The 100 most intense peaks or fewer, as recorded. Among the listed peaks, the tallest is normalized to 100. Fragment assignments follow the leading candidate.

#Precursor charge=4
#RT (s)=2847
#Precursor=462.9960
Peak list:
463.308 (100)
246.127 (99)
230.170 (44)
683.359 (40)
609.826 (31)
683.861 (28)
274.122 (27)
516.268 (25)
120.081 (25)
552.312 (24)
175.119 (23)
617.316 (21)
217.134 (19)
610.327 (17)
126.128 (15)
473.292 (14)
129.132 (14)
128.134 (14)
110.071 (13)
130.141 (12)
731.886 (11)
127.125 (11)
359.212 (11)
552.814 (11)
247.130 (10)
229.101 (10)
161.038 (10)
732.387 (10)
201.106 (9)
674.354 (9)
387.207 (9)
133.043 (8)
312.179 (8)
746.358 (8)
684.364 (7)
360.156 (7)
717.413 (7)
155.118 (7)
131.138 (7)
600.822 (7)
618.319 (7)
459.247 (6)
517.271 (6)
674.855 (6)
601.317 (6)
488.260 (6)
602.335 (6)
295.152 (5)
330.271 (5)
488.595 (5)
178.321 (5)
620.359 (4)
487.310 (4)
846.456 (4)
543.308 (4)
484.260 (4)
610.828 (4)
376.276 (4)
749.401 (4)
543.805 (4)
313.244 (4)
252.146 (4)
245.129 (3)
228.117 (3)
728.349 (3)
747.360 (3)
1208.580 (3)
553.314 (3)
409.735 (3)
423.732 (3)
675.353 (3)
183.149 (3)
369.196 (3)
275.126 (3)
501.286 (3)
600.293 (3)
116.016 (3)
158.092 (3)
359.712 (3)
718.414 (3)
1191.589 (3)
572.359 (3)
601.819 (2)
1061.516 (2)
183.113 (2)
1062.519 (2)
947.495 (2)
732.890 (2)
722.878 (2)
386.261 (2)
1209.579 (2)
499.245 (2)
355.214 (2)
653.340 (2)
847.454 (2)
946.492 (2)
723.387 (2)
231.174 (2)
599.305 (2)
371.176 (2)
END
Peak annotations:
* 110.071 = imm H
* 120.081 = imm F
* 126.128 = tag reporter
* 127.125 = tag reporter
* 128.134 = tag reporter
* 129.132 = tag reporter
* 130.141 = tag reporter
* 131.138 = tag reporter
* 133.043 = a1
* 158.092 = y1-NH3
* 175.119 = y1
* 217.134 = PF-CO internal
* 230.170 = whole tag
* 231.174 = whole tag isotope
* 245.129 = PF internal
* 246.127 = a2
* 247.130 = a2 isotope
* 274.122 = b2
* 275.126 = b2 isotope
* 295.152 = y2-NH3
* 312.179 = y2
* 359.212 = a3
* 360.156 = PFD internal
* 369.196 = b3-H2O
* 387.207 = b3
* 459.247 = y3
* 473.292 = DK(tmt) internal
* 484.260 = b4
* 487.310 = K(tmt)E internal
* 488.260 = y10³⁺
* 488.595 = y10³⁺ isotope
* 499.245 = y4-NH3
* 516.268 = y4
* 517.271 = y4 isotope
* 543.308 = b7-H2O²⁺
* 543.805 = b7-H2O²⁺ isotope
* 552.312 = b7²⁺
* 552.814 = b7²⁺ isotope
* 553.314 = b7²⁺ 2nd isotope
* 599.305 = y5-H2O
* 600.293 = y5-NH3
* 600.822 = y8-H2O²⁺
* 602.335 = DK(tmt)E internal
* 609.826 = y8²⁺
* 610.327 = y8²⁺ isotope
* 610.828 = y8²⁺ 2nd isotope
* 617.316 = y5
* 618.319 = y5 isotope
* 620.359 = FDK(tmt) internal
* 674.354 = y9-H2O²⁺
* 674.855 = y9-H2O²⁺ isotope
* 675.353 = y9-H2O²⁺ 2nd isotope
* 683.359 = y9²⁺
* 683.861 = y9²⁺ isotope
* 684.364 = y9²⁺ 2nd isotope
* 717.413 = PFDK(tmt) internal
* 718.414 = PFDK(tmt) internal isotope
* 722.878 = y10-H2O²⁺
* 728.349 = b6-H2O
* 731.886 = y10²⁺
* 732.387 = y10²⁺ isotope
* 732.890 = y10²⁺ 2nd isotope
* 746.358 = b6
* 747.360 = b6 isotope
* 749.401 = FDK(tmt)E internal
* 846.456 = PFDK(tmt)E internal
* 847.454 = PFDK(tmt)E internal isotope
Top candidate: C(cam)ILPFDK(tmt)ETGFHR (confidence 99%)
Mods: carbamidomethylation on C1 and a TMT 6/10/11-plex tag on K7
Monoisotopic mass: 1847.9555 Da
Matched intensity: 78%
Backbone bonds with an ion: 11 of 12
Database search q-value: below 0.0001
From protein: SRA stem-loop-interacting RNA-binding protein, mitochondrial (SLIRP, Q9GZT3)
Location: 48-60
Taxon: Homo sapiens
Stretches of unproven order: C1-I2

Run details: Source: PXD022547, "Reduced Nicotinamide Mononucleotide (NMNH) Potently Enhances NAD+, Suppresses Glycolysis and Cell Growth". Sample: Homo sapiens. Sample conditions: material: cultured cells. Enzymatic digestion was performed using trypsin. Setup: Orbitrap Fusion Lumos, HCD.